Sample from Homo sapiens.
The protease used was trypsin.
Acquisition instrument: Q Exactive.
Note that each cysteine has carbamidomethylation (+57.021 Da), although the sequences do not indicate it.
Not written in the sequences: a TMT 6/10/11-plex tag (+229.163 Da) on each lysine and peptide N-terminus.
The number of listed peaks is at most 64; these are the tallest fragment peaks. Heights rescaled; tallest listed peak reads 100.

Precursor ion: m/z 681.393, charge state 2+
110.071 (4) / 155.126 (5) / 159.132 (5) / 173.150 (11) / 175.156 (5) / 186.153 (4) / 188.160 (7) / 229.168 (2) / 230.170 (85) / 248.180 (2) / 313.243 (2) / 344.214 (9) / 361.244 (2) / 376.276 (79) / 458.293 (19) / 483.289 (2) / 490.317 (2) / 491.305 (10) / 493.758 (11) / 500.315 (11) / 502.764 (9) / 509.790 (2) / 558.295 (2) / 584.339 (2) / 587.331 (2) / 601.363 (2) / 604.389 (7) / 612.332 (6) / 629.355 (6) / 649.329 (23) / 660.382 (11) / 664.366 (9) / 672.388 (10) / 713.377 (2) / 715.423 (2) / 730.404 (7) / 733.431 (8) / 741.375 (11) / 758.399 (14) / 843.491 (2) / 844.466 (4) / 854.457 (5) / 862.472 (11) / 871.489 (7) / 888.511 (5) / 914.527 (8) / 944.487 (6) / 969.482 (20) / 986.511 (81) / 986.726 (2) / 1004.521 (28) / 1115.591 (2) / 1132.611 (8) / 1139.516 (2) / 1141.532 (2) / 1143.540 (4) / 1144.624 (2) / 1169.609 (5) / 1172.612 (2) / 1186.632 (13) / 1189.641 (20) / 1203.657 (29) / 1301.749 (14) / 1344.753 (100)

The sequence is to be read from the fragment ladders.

The precursor at m/z 681.393, charge 2+, has a neutral mass of 1360.771 Da.

Take water plus a proton (19.018) as the start and read the y series from the C-terminus:
y1 376.276: +357.258 = K(+229.16)
y2 491.305: +115.029 = D
y3 604.389: +113.084 = L/I
y4 733.431: +129.042 = E
y5 862.472: +129.041 = E
The whole peptide (MH+) lies 499.31 above the last y ion, matching a gap that fits N + R, after taking off the terminal +229.16 (order open)

b series, read from the N-terminus, starting from a proton (1.007):
b1 344.214: +343.207 = N with the terminal +229.16
b2 500.315: +156.101 = R
b3 629.355: +129.040 = E
b4 758.399: +129.044 = E
b5 871.489: +113.090 = L/I
b6 986.511: +115.022 = D
Step from the final b ion to the whole peptide (MH+ - H2O): 357.26 = K(+229.16)

With a calculated mass of 1360.772 Da, NREELDK is the matched peptide. The masses do not tell L from I, so that choice is not read from the ladders.

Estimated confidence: 99%
Identified fragments: {"cleaved tag": 230.17, "b1+": 344.21, "y1+": 376.28, "b2-NH3+": 483.29, "y2+": 491.31, "b6++": 493.76, "b2+": 500.32, "y6++": 509.79, "a3+": 601.36, "y3+": 604.39, "b3-NH3+": 612.33, "b3+": 629.36, "parent-H2O++": 672.39, "y4-H2O+": 715.42, "a4+": 730.40, "y4+": 733.43, "b4-NH3+": 741.38, "b4+": 758.40, "a5+": 843.49, "y5-H2O+": 844.47, "b5-NH3+": 854.46, "y5+": 862.47, "b5+": 871.49, "b6-NH3+": 969.48, "b6+": 986.51}